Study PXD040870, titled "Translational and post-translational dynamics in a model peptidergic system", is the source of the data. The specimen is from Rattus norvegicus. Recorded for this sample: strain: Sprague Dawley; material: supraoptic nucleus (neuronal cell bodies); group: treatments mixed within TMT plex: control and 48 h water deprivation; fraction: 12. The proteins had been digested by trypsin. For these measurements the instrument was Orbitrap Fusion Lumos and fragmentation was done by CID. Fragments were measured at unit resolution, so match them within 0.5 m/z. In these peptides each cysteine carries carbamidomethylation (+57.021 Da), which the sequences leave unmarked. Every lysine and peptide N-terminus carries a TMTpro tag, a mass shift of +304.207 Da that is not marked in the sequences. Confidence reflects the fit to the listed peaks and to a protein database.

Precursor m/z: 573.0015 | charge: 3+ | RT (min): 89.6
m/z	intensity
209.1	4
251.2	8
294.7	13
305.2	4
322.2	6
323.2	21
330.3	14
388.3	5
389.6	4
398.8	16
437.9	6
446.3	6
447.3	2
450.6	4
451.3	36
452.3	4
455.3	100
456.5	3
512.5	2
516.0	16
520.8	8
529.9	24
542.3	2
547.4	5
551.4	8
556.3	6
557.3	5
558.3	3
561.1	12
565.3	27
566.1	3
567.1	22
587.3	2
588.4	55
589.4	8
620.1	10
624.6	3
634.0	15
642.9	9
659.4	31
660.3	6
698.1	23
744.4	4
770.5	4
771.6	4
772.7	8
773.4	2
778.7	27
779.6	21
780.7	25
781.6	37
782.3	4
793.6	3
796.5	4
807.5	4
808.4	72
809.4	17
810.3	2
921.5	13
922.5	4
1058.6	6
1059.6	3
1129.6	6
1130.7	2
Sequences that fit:
1. STLSDLHAHK (99%)
PTMs: only the fixed ones; Molecular formula: C63[13C]14H127N17[15N]4O22; Intensity explained: 60%; Cleavages seen: 5 of 9
What each peak is: 294.7: y2^2+; 330.3: y3^2+; 398.8: y4^2+; 451.3: y1; 455.3: y5^2+; 520.8: b7-H2O^2+; 529.9: b7^2+; 565.3: b8^2+; 567.1: p-H2O^3+; 588.4: y2; 589.4: y2 isotope; 634.0: b9^2+; 659.4: y3; 660.3: y3 isotope; 796.5: y4; 808.4: b5; 809.4: b5 isotope; 921.5: b6; 922.5: b6 isotope; 1058.6: b7; 1059.6: b7 isotope; 1129.6: b8; 1130.7: b8 isotope